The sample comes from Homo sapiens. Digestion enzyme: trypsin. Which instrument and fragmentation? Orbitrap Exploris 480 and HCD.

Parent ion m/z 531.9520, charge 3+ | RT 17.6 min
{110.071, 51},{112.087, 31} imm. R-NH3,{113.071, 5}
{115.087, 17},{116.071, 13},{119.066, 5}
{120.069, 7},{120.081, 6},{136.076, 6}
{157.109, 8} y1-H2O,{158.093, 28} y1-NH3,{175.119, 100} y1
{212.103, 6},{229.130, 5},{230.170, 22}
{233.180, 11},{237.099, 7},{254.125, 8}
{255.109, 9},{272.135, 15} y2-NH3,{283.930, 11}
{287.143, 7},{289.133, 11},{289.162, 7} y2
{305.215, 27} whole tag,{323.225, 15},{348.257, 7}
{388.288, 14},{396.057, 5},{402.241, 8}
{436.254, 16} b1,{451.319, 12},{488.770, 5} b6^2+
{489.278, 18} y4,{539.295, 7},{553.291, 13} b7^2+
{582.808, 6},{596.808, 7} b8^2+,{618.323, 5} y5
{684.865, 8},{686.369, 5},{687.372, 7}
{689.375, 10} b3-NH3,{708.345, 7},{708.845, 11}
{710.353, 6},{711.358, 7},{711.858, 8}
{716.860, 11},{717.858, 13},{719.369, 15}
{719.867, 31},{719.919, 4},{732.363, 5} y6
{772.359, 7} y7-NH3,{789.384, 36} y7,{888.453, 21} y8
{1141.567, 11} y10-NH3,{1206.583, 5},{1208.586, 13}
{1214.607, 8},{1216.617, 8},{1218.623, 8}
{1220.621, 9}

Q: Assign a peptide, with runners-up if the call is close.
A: (tmtpro)-MNRVGNESLNR
ID confidence: 99%

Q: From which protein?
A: DNA-directed RNA polymerase I subunit RPA49 (POLR1E, Q9GZS1), residues 156 to 166.

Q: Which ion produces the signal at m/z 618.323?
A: The identity of the m/z 618.323 peak is y5: the last 5 residues (ESLNR), charge 1+.

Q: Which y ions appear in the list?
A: y1, y2, y4, y5, y6, y7 and y8.

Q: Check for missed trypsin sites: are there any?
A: 1 found, after R3.